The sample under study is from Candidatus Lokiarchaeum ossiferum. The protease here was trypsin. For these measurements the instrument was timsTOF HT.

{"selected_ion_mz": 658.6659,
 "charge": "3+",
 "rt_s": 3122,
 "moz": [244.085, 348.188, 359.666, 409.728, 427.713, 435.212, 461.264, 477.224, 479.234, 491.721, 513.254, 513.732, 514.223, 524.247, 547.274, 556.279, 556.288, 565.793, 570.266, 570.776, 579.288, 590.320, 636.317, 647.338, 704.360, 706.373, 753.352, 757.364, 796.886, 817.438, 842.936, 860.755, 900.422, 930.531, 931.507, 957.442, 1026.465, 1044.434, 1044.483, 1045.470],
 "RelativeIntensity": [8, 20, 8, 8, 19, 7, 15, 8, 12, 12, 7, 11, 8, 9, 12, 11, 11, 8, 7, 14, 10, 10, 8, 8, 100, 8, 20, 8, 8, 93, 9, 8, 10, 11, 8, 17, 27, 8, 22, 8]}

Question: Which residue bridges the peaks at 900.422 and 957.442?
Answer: Spacing 57.020 -> glycine (G), residue mass 57.021.

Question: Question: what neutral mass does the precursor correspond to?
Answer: Evaluating 3 × (m/z − 1.00728) gives 1972.976 Da.

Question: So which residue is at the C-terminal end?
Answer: K, that is, lysine.

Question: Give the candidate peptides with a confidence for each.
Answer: ATEHLNSFGSILNEIGSGK [0.99]

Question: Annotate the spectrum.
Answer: y7 = 704.36 | y8 = 817.44 | b10-H2O = 1026.47 | b10 = 1044.48 | y4 = 348.19 | b7 = 753.35 | b9 = 957.44 | y5 = 461.26 | b11-NH3++ = 570.78 | b9++ = 479.23 | b10-H2O++ = 513.73 | y9 = 930.53 | b11++ = 579.29 | b8 = 900.42 | y6 = 590.32 | b10-NH3++ = 514.22 | b14++ = 757.36

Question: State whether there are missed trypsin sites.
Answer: Missed sites: 0.